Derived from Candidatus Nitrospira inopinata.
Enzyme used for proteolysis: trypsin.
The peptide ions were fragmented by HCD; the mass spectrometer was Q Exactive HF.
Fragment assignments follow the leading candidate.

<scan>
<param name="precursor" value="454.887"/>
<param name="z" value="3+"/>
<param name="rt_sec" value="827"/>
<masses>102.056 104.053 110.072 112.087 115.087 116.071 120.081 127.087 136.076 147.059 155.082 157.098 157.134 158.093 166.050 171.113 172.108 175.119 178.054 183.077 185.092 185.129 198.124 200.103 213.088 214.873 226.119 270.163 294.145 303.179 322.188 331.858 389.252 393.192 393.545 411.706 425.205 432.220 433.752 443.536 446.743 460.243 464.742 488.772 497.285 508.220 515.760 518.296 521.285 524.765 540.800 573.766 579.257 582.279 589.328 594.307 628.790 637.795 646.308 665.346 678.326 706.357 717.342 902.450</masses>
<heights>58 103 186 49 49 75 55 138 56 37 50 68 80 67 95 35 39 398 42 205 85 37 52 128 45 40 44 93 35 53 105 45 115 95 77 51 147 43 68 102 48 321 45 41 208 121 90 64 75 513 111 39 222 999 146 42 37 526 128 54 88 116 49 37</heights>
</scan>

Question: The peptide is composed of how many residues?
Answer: Number of residues: 12.

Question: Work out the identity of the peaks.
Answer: {"E immonium": 102.056, "M immonium": 104.053, "R-NH3 immonium": 112.087, "y1-NH3": 158.093, "a2": 172.108, "y1": 175.119, "b2-NH3": 183.077, "b2": 200.103, "y3": 389.252, "y8^2+": 460.243, "y9-H2O^2+": 515.760, "y4": 518.296, "y9^2+": 524.765, "y10-NH3^2+": 573.766, "y10^2+": 582.279, "y11-NH3^2+": 637.795, "y11^2+": 646.308, "y6": 706.357, "y8-NH3": 902.450}

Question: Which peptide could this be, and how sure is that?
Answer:
  AQDEGRGMETLR, very strong, 99%

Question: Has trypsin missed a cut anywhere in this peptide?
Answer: The count is 1, after R6.

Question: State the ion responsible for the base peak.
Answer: The signal at m/z 582.279 corresponds to y10^2+, namely the last 10 residues (DEGRGMETLR), charge 2+.